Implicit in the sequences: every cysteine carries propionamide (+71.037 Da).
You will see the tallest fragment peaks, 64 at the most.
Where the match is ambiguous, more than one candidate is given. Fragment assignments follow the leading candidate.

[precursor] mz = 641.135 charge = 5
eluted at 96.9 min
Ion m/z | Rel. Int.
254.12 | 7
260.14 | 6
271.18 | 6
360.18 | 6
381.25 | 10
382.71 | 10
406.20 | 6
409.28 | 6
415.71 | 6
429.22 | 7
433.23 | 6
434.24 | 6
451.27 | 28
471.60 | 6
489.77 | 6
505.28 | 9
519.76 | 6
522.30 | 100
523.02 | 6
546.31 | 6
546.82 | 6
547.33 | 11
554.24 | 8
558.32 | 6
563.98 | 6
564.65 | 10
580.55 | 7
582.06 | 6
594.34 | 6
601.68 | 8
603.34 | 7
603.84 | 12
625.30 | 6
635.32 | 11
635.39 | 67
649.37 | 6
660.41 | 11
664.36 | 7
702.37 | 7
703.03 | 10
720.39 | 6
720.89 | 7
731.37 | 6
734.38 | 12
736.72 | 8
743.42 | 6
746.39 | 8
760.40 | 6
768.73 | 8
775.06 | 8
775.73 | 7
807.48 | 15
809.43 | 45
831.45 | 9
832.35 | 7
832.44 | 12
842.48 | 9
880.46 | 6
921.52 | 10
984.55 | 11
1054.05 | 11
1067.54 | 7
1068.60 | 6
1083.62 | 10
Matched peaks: 451.27 [y3 +YIR]; 522.30 [y4 +A]; 635.39 [y5 +I]; 809.43 [y6 +C]; 880.46 [y7 +A]; 382.71 [b7++]; 433.23 [b8++ +T]; 489.77 [b9++ +I]; 546.31 [b10++ +L]; 603.34 [b11++ +N]; 720.39 [b13++ +PH]; 563.98 [b15+++ +IH]; 601.68 [b16+++ +L]; 664.36 [b18+++ +MG]; 271.18 [y2-NH3]; 434.24 [y3-NH3]; 505.28 [y4-NH3]; 746.39 [b7-H2O]; 594.34 [b11-H2O++]; 649.37 [int PVHTTI]
Proposed sequence: NSKPVHTTILNPHIHLMGDESACIAYIR (confident, 99%)
Formula: C140H225N41O41S2 | Calculated mass: 3200.6223 Da | Matched intensity: 50% | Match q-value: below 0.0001 | From protein: Calcium/calmodulin-dependent protein kinase type II subunit alpha (CAMK2A, Q9UQM7) | Location: 406-433 | Species: Homo sapiens | Observed mass: 3200.639 Da | Stretches of unproven order: N1-T7, P12-H13, I14-H15, M17-G18, D19-S21, Y26-R28

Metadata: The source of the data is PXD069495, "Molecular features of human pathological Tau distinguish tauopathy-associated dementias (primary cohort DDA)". The sample comes from Homo sapiens. Recorded for this sample: material: cerebral cortex; clinical group: Alzheimer disease; extract: sarkosyl-insoluble fraction. The protease used was trypsin. The mass spectrometer used for acquisition was timsTOF Pro.